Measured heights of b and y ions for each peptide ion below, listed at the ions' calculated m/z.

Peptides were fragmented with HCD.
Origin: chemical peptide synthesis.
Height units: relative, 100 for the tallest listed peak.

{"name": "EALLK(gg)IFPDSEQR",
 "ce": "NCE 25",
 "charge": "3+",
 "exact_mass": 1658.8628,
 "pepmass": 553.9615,
 "masses": [201.087,303.178,314.171,366.170,427.255,439.704,519.252,617.315,634.279,669.393,673.857,730.399,731.332,765.917,782.477,878.400,929.545,991.484],
 "heights": [5.00,3.00,4.00,50.00,2.00,15.00,11.00,7.00,11.00,3.00,7.00,5.00,100.00,2.00,6.00,11.00,6.00,4.00],
 "annotation": ["b2","y2","b3","y6^2+","b4","y7^2+","y4","y9^2+","y5","b5","y10^2+","y11^2+","y6","y12^2+","b6","y7","b7","y8"]}

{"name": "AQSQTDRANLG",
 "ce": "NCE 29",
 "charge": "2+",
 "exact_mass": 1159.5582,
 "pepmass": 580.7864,
 "masses": [189.123,200.103,287.135,303.166,394.188,429.707,481.239,486.728,530.305,543.270,545.268,645.331,746.379,787.369,858.406,874.438,961.470,972.449],
 "heights": [12.00,56.01,10.00,2.00,1.00,2.00,2.00,14.00,5.00,12.00,2.00,9.00,25.00,4.00,8.00,15.00,100.00,20.00],
 "annotation": ["y2","b2","b3","y3","b7^2+","b8^2+","y9^2+","b9^2+","y5","b10^2+","y10^2+","y6","y7","b7","b8","y8","y9","b9"]}

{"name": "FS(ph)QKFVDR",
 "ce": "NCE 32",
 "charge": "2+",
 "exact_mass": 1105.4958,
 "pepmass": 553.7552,
 "masses": [175.119,290.146,332.692,389.214,536.283,664.378,792.436],
 "heights": [30.00,11.00,7.00,25.00,100.00,36.01,5.00],
 "annotation": ["y1","y2","y5^2+","y3","y4","y5","y6"]}

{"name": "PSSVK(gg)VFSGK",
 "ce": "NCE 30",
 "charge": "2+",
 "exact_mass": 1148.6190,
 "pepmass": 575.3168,
 "masses": [147.113,185.092,204.134,272.124,291.166,371.193,438.235,439.758,483.274,526.790,537.303,613.330,712.399,779.441,859.467,878.509,946.499,965.541,1003.521,1052.573],
 "heights": [23.00,37.01,26.00,13.00,35.01,13.00,46.00,6.00,8.00,9.00,37.99,16.00,16.00,52.00,18.01,21.00,10.00,79.98,4.00,100.00],
 "annotation": ["y1","b2","y2","b3","y3","b4","y4","y7^2+","y8^2+","y9^2+","y5","b5","b6","y6","b7","y7","b8","y8","b9","y9"]}

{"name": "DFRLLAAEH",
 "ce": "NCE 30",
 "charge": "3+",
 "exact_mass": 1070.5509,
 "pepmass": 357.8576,
 "masses": [156.077,210.106,214.100,263.103,285.119,356.156,405.235,419.204,427.194,478.769,532.288,540.278,645.372],
 "heights": [100.00,9.00,3.00,2.00,15.00,25.00,7.00,64.99,38.99,4.00,33.01,5.00,8.00],
 "annotation": ["y1","b3^2+","y4^2+","b2","y2","y3","y7^2+","b3","y4","y8^2+","b4","y5","b5"]}

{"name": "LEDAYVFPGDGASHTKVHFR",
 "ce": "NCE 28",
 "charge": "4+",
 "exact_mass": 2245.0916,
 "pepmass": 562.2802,
 "masses": [175.119,243.134,322.187,358.161,429.198,459.246,470.241,519.264,558.315,570.307,592.261,627.821,656.331,686.410,691.330,704.858,778.392,787.457,827.926,838.398,924.516],
 "heights": [3.00,5.00,2.00,4.00,3.00,4.00,56.98,8.00,2.00,12.00,10.00,8.00,24.00,3.00,16.00,100.00,13.00,2.00,4.00,2.00,2.00],
 "annotation": ["y1","b2","y2","b3","b4","y3","y13^3+","y14^3+","y4","y10^2+","b5","y11^2+","y12^2+","y5","b6","y13^2+","y14^2+","y6","y15^2+","b7","y7"]}

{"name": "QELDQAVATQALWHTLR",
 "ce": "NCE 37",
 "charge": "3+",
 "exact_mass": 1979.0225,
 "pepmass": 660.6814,
 "masses": [175.119,258.108,263.658,288.203,356.698,371.193,389.251,486.219,526.310,563.312,598.830,712.389,825.473,896.510,1024.569,1125.616,1196.653,1295.722,1366.759],
 "heights": [75.00,29.00,9.00,18.01,10.00,9.00,39.99,9.00,81.98,14.00,9.00,100.00,58.01,72.02,37.01,37.01,50.00,11.00,10.00],
 "annotation": ["y1","b2","y4^2+","y2","y5^2+","b3","y3","b4","y4","y9^2+","y10^2+","y5","y6","y7","y8","y9","y10","y11","y12"]}

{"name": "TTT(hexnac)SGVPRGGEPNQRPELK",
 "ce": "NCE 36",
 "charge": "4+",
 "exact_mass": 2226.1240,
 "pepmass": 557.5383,
 "masses": [147.113,203.103,260.197,486.292,491.277,545.297,574.308,675.684,739.397,770.452,788.931,817.442,860.958,981.548],
 "heights": [15.00,38.99,18.99,8.00,18.01,1.00,5.00,8.00,34.01,2.00,14.00,58.01,100.00,12.00],
 "annotation": ["y1","b2","y2","y4","y8^2+","y15^3+","y16^3+","y17^3+","y13^2+","y6","y14^2+","y15^2+","y16^2+","y8"]}

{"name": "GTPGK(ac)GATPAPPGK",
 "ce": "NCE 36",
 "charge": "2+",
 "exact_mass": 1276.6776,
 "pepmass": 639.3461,
 "masses": [147.113,159.076,204.134,301.187,313.151,398.240,469.277,483.274,560.311,566.330,667.377,738.414,795.436,965.541,1022.563,1119.616],
 "heights": [3.00,2.00,4.00,27.00,1.00,100.00,3.00,3.00,30.00,18.01,7.00,3.00,21.00,4.00,10.00,4.00],
 "annotation": ["y1","b2","y2","y3","b4","y4","y5","y10^2+","y12^2+","y6","y7","y8","y9","y10","y11","y12"]}